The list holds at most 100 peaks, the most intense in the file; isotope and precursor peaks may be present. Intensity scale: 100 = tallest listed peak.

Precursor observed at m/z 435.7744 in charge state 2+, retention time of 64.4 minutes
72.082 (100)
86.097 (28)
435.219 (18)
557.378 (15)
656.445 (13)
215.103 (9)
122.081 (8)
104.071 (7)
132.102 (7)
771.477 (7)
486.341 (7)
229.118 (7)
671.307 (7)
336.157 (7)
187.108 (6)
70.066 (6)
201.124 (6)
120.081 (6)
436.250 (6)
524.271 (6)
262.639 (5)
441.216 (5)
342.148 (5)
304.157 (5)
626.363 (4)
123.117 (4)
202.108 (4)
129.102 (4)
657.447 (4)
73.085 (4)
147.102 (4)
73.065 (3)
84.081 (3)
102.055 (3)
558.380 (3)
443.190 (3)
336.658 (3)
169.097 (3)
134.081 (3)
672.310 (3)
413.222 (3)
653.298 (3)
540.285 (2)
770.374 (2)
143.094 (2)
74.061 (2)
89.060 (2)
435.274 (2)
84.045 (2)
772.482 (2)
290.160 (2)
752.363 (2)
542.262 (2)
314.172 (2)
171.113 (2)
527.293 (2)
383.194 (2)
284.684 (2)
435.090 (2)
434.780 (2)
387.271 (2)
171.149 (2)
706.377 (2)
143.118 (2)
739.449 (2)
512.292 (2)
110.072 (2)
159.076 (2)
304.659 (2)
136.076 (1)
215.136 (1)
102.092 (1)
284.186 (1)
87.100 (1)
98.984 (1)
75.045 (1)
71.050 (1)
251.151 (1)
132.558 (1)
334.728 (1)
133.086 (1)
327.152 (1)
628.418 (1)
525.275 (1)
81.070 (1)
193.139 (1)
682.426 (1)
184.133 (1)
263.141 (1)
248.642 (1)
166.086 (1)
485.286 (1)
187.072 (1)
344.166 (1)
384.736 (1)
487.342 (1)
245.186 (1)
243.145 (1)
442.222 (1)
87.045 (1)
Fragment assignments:
132.102,y1 +L
387.271,y3 +RV
486.341,y4 +V
557.378,y5 +A
656.445,y6 +V
771.477,y7 +D
215.103,b2 +VD
314.172,b3 +V
739.449,b7
187.108,a2
143.118,VA-CO internal
171.113,VA internal
72.082,imm(V)
86.097,imm(L/I)
73.085,imm(V) iso1
87.100,imm(L/I) iso1
487.342,y4 iso1
558.380,y5 iso1
657.447,y6 iso1
772.482,y7 iso1
Putative peptide: VDVAVRVL
Estimated confidence: near certain
Modified residues: none
Elemental formula: C39H71N11O11
Matched intensity: 49%
Protein: Mitochondrial ubiquitin ligase activator of NFKB 1 (MUL1, Q969V5)
Taxon: Homo sapiens
Observed mass: 869.534 Da
Order taken from the database: R6-V7

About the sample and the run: The origin of the sample is Homo sapiens. Conditions of this sample: strain: HMy2.C1R transfected with HLA-B*40:02; material: B lymphoblastoid cells; extract: HLA class I-bound peptides (W6/32 immunoaffinity, acid elution). Undigested sample; no protease applied. Spectra were acquired by HCD fragmentation; the instrument was Q Exactive.